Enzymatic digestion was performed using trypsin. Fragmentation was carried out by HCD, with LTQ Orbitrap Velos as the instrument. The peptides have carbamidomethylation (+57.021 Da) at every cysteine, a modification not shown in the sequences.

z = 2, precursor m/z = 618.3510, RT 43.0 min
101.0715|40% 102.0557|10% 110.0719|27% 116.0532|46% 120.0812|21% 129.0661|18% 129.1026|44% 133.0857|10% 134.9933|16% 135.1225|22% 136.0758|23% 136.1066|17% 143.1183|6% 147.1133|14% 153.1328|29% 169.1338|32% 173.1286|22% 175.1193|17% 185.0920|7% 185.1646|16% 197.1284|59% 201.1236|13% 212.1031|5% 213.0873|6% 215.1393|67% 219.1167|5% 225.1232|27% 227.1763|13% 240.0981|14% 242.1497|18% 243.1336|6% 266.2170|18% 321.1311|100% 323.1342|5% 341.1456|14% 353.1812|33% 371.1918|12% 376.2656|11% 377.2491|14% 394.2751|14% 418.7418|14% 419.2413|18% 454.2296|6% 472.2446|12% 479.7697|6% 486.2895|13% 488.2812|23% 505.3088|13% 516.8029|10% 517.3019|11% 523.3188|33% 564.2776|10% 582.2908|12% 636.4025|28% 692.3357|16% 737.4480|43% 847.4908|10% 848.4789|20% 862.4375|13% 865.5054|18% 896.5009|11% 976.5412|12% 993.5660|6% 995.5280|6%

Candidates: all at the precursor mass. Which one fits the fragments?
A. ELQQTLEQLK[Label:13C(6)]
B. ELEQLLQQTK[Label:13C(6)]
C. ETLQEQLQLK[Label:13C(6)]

Which one? A, ELQQTLEQLK[Label:13C(6)]. Matched b and y ions stand at 10 for A, 3 for B and 4 for C.

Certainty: 99%
What each peak is:
101.0715: imm. Q
102.0557: a1
135.1225: y1-H2O
136.1066: y1-NH3
153.1328: y1
215.1393: a2
225.1232: b2-H2O
243.1336: b2
266.2170: y2
353.1812: b3-H2O
371.1918: b3
376.2656: y3-H2O
377.2491: y3-NH3
394.2751: y3
488.2812: y8-H2O 2+
505.3088: y4-H2O
523.3188: y4
582.2908: b5-H2O
636.4025: y5
737.4480: y6
847.4908: y7-H2O
848.4789: y7-NH3
865.5054: y7
976.5412: y8-NH3
993.5660: y8